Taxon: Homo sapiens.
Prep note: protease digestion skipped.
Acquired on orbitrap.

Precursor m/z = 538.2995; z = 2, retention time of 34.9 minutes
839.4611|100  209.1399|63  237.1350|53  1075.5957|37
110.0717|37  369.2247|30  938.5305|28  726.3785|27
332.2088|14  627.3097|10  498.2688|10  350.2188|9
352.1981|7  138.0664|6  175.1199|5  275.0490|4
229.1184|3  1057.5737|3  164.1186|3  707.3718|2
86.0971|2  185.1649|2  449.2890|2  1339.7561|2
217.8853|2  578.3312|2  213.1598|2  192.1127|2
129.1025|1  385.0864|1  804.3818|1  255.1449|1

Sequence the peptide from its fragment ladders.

With m/z 538.2995 and charge 2+, the precursor has a neutral mass of 1074.584 Da.

y series from the C-terminal end, starting value H2O + H+ (19.018):
y1 175.1199: +156.1021 = R
y3 369.2247: +194.1048 = a mass that would fit P + P
y4 498.2688: +129.0441 = E
y5 627.3097: +129.0409 = E
y6 726.3785: +99.0688 = V
y7 839.4611: +113.0826 = L/I
y8 938.5305: +99.0694 = V
Mass difference, last y ion to MH+: 137.06 = H

b series from the N-terminal end, starting value H+ (1.007):
b2 237.1350: +236.1277 = a gap that could be H + V
b3 350.2188: +113.0838 = L/I
b4 449.2890: +99.0702 = V
b5 578.3312: +129.0422 = E
b6 707.3718: +129.0406 = E
MH+ - H2O - last b ion: 350.21 = unidentified residues

The steps fix HVLVEE{194.1048}R, where a mass stands for residues that they leave open. Each L may be isoleucine.

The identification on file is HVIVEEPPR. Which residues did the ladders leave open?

The gap of 194.1048 is PP, calculated 194.106.
Whole peptide: calculated 1074.582 Da, measured 1074.584.

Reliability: secure, 99%
Assigned peaks: y(7) = 839.4611 | a(2) = 209.1399 | b(2) = 237.1350 | p = 1075.5957 | immonium H = 110.0717 | y(3) = 369.2247 | y(8) = 938.5305 | y(6) = 726.3785 | b(3)-H2O = 332.2088 | y(5) = 627.3097 | y(4) = 498.2688 | b(3) = 350.2188 | y(3)-NH3 = 352.1981 | y(1) = 175.1199 | VE internal = 229.1184 | b(6) = 707.3718 | immonium L/I = 86.0971 | VI-CO internal = 185.1649 | b(4) = 449.2890 | b(5) = 578.3312 | VI internal = 213.1598 | y(2)-NH3 = 255.1449